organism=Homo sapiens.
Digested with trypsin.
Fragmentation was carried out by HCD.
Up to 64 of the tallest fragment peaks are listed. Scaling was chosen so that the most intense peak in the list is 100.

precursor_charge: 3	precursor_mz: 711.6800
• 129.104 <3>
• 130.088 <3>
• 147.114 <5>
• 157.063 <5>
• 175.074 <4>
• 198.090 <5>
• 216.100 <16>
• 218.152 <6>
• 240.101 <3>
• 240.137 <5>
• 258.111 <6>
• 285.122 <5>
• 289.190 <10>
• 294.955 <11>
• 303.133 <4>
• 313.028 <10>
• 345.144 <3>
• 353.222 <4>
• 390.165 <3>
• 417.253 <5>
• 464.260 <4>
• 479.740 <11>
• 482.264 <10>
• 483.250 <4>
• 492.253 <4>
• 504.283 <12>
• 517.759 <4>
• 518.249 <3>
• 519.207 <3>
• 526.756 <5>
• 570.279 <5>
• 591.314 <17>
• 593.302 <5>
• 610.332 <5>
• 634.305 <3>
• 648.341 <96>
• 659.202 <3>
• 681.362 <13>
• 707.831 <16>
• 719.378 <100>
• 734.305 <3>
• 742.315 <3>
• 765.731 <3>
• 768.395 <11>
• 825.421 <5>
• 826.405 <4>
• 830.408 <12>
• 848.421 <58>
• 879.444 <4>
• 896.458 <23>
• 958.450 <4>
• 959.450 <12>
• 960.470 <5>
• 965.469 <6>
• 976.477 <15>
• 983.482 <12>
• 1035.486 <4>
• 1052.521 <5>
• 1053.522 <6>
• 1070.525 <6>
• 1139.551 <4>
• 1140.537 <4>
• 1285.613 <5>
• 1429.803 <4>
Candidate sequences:
1. (pyro)-QKLEQASGASSSQEAGSSQAAK	99%
Molecular formula: C85H141N27O37
Precursor error: +9.4 ppm
Share of listed intensity explained: 91%
Bonds covered: 20 of 21
Protein match: tRNA-splicing endonuclease subunit Sen34 (TSEN34, Q9BSV6)
Precursor neutral mass: 2132.018 Da
Fragment assignments:
mz,ion
719.378,y(8)
648.341,y(7)
848.421,y(9)
896.458,b(9)
591.314,y(6)
216.100,internal SQ
707.831,b(14)^2+
976.477,y(10)
681.362,b(6)
504.283,y(5)
959.450,y(10)-NH3
830.408,y(9)-H2O
983.482,b(10)
768.395,b(7)
479.740,y(10)-H2O^2+
482.264,b(4)
289.190,y(3)
965.469,b(10)-H2O
218.152,y(2)
258.111,internal EQ
1053.522,b(11)-H2O isotope
1070.525,b(11)
285.122,internal SSQ-H2O
1285.613,b(13)
610.332,b(5)
147.114,y(1)
1052.521,b(11)-H2O
240.137,b(2)
825.421,b(8)
198.090,internal SQ-H2O
570.279,b(12)-H2O^2+
157.063,internal SS-H2O
593.302,b(5)-NH3
417.253,y(4)
526.756,b(11)-H2O^2+
1139.551,b(12)-H2O
1140.537,b(12)-NH3
353.222,b(3)
879.444,b(9)-NH3
464.260,b(4)-H2O
303.133,internal SSQ
958.450,b(20)^2+
175.074,internal SS
483.250,b(10)-H2O^2+
492.253,b(10)^2+
130.088,y(1)-NH3
390.165,internal SSSQ
240.101,internal EQ-H2O
129.104,y(1)-H2O
634.305,b(13)-H2O^2+
345.144,internal SQE